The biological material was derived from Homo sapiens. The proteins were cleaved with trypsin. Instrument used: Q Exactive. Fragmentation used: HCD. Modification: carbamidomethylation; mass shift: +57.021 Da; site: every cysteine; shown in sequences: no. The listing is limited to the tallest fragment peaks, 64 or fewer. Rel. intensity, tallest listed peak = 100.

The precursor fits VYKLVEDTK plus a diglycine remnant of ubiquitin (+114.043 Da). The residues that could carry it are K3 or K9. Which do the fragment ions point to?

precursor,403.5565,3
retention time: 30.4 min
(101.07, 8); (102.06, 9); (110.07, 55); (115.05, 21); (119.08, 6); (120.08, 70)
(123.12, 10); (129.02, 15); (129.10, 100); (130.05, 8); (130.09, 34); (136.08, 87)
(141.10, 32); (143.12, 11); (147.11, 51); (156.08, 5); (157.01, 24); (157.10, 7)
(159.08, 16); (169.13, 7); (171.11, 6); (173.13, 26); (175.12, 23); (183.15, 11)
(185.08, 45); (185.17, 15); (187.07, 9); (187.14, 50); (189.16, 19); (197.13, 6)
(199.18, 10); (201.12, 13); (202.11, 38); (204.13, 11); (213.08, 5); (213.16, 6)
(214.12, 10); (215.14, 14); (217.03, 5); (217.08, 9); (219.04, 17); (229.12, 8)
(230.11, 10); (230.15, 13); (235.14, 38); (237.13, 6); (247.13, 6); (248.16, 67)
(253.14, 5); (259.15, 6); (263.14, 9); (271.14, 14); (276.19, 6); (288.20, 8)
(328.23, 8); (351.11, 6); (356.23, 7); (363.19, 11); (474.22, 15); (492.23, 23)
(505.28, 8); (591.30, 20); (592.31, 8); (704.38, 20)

Placement on K3 fits y1+ at 147.11, y2+ at 248.16 and y4+ at 492.23; placement on K9 does not. Position of the modification: K3. Written out: VYK(gg)LVEDTK.

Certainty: 99%
Fragment ions:
129.10	y1-H2O+
136.08	imm(Y)
248.16	y2+
147.11	y1+
235.14	a2+
130.09	y1-NH3+
492.23	y4+
704.38	y6+
591.30	y5+
474.22	y4-H2O+
230.15	y2-H2O+
363.19	y3+
263.14	b2+
102.06	imm(E)
505.28	b3+
253.14	b3++